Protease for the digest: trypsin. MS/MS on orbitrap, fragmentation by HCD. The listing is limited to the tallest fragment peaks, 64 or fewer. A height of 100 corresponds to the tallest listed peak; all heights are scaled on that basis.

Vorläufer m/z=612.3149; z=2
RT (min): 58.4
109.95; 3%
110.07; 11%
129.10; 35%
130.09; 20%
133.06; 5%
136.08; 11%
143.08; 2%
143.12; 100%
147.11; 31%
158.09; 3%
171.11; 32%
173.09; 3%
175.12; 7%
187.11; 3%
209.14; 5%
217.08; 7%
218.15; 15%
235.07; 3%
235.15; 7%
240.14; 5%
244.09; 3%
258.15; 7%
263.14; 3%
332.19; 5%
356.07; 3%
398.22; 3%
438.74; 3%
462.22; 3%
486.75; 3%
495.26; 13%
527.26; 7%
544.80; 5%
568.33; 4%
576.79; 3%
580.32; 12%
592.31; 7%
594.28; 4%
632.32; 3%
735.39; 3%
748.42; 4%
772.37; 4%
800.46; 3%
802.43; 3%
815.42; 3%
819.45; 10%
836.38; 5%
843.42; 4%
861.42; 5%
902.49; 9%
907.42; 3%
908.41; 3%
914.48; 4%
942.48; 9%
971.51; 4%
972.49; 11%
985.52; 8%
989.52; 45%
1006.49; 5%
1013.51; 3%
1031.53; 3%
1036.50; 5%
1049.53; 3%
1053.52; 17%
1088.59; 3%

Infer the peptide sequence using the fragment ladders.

Precursor: m/z 612.3149; charge: 2+; neutral mass: 1222.615 Da.

Start at 19.018 (water plus a proton) and follow the y series from the C-terminus:
y1 147.11: +128.09 = K
y2 218.15: +71.04 = A
y3 332.19: +114.04 = N
y4 495.26: +163.07 = Y
y5 592.31: +97.05 = P
y6 748.42: +156.11 = R
y7 819.45: +71.03 = A
y9 1053.52: +234.07 = possibly M(+15.99) + S
Remaining mass between the last y ion and MH+: 170.10 = possibly A + V, or G + L/I

Series: b; read from: N-terminus; start: a proton (1.007):
b2 171.11: +170.10 = possibly A + V, or G + L/I
b3 258.15: +87.04 = S
b(n) 632.32: +374.17 = a gap (residues unknown)
b(n) 1006.49: +374.17 = a gap (residues unknown)
From the final b ion to the whole peptide (MH+ minus water): 199.12 = possibly A + K

Joining the ladders at b 258.15 and y 819.45: 147.03 = M(+15.99)

What the steps support is [170.10]SM[Oxidation]ARPYNAK; they leave the rest open.

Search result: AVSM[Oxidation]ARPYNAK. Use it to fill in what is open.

Gap 170.10 -> AV (170.106)
Total: 1222.613 Da calculated, 1222.615 Da from the precursor.

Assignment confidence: almost certain, 99%
Fragment matches:
m/z 129.10: y1-H2O
m/z 130.09: y1-NH3
m/z 136.08: imm. Y
m/z 143.12: a2
m/z 147.11: y1
m/z 171.11: b2
m/z 187.11: internal VS
m/z 218.15: y2
m/z 235.07: internal SM[Oxidation]
m/z 240.14: b3-H2O
m/z 258.15: b3
m/z 332.19: y3
m/z 462.22: internal SM[Oxidation]AR
m/z 495.26: y4
m/z 527.26: y9++
m/z 544.80: y10-CH4SO++
m/z 576.79: y10++
m/z 580.32: p-CH4SO++
m/z 592.31: y5
m/z 632.32: b6
m/z 748.42: y6
m/z 802.43: y7-NH3
m/z 819.45: y7
m/z 902.49: y8-CH4SO
m/z 942.48: b9-CH4SO
m/z 989.52: y9-CH4SO
m/z 1006.49: b9
m/z 1036.50: y9-NH3
m/z 1053.52: y9
m/z 1088.59: y10-CH4SO